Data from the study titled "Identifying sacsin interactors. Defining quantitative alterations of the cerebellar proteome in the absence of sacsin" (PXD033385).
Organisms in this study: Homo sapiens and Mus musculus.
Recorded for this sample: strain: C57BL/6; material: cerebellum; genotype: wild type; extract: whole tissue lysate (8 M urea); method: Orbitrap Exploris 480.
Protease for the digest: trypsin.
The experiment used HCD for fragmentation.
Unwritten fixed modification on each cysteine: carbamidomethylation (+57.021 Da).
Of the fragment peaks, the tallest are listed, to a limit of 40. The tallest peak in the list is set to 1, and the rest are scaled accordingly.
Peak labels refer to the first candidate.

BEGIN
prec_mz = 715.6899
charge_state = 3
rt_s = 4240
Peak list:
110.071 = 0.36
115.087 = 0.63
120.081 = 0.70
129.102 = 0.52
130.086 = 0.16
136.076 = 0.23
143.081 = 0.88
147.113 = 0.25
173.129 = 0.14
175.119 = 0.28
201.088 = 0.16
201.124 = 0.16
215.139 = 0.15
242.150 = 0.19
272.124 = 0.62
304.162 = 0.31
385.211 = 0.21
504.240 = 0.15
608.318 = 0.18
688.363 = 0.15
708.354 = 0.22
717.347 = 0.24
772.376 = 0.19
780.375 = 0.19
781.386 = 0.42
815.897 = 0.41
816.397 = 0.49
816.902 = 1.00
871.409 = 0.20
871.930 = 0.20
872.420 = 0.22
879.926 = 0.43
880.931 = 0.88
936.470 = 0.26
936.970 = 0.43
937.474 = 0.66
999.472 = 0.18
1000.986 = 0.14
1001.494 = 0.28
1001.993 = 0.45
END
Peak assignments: 115.087 a2 | 143.081 b2 | 175.119 y1 | 201.088 internal-AE | 242.150 internal-LQ | 272.124 b3 | 304.162 y2 | 385.211 b4 | 504.240 y4 | 608.318 y10++ | 688.363 y6 | 708.354 y11-H2O++ | 717.347 y11++ | 772.376 y12-H2O++ | 781.386 y12++ | 816.902 y13++ | 871.930 y14-H2O++ | 872.420 y14-NH3++ | 880.931 y14++ | 937.474 y15++ | 1001.993 y16++
Putative IDs:
1. AAELQAQW(diox)ERLEALAEER (90%)
PTMs: dioxidation on W8; Chemical formula: C91H145N27O33; Error: -0.9 ppm; Cleavages seen: 11 of 17; Observed mass: 2144.048 Da; Order taken from the database: E9-E12, A13-L14, A15-E16